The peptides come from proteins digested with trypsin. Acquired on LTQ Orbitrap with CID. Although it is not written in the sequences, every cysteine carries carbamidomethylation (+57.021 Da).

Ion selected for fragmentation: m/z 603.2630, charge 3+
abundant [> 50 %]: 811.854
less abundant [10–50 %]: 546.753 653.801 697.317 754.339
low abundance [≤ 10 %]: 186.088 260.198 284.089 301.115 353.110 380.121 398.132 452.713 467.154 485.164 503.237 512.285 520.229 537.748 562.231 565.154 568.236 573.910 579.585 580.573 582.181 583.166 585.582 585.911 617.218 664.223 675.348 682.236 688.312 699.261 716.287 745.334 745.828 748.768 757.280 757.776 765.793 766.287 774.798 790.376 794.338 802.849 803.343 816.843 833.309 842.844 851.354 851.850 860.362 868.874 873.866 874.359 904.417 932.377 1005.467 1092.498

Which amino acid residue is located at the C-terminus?
The residue is lysine (K).

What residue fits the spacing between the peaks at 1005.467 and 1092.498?
It works out to 87.031, which fits serine (S) (residue mass 87.032).

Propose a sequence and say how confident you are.
* ANDNSDVSTNDYHDIK, 0.99

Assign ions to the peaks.
y14(2+) 811.854, y12(2+) 697.317, y13(2+) 754.339, y9(2+) 546.753, y11(2+) 653.801, y15(2+) 868.874, b14(2+) 774.798, y14-NH3(2+) 803.343, y2 260.198, y15(3+) 579.585, y15-NH3(2+) 860.362, y13-NH3(2+) 745.828, y14-H2O(2+) 802.849, y8(2+) 503.237, y9 1092.498, y7 904.417, b14-NH3(2+) 766.287, y6 790.376, y5 675.348, y12-H2O(2+) 688.312, b7-NH3 699.261, b3 301.115, y4 512.285, y8 1005.467, b2 186.088, b5-NH3 485.164, b4-NH3 398.132, y13-H2O(2+) 745.334, b14-H2O(2+) 765.793, y7(2+) 452.713, b3-NH3 284.089, y9-H2O(2+) 537.748, b7 716.287, b6 617.218